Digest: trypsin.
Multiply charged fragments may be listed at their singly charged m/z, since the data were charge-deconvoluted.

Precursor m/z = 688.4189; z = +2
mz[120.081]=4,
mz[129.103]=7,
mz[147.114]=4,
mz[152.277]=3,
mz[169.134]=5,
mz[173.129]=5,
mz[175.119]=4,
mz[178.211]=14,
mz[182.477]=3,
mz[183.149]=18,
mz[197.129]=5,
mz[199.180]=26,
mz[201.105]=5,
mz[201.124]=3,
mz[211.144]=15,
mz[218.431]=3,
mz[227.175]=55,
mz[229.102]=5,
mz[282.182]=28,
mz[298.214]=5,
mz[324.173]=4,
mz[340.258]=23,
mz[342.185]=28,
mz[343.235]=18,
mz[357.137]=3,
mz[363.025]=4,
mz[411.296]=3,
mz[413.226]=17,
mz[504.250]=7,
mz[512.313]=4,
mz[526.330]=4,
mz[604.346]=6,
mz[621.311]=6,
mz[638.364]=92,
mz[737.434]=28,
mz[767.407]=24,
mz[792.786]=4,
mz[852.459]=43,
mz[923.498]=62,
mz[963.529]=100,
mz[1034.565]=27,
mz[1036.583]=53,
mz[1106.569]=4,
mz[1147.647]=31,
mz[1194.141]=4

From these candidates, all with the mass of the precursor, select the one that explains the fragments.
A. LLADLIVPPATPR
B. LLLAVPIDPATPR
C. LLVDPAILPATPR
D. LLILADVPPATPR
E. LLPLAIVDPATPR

Candidate D, LLILADVPPATPR.

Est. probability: 99%
Annotated peaks: 638.364 y6 | 923.498 y9 | 227.175 b2 | 1036.583 y10 | 852.459 y8 | 737.434 y7 | 199.180 a2 | 340.258 b3 | 169.134 internal VP-CO | 197.129 internal VP | 298.214 internal ILA | 175.119 y1 | 411.296 internal LILA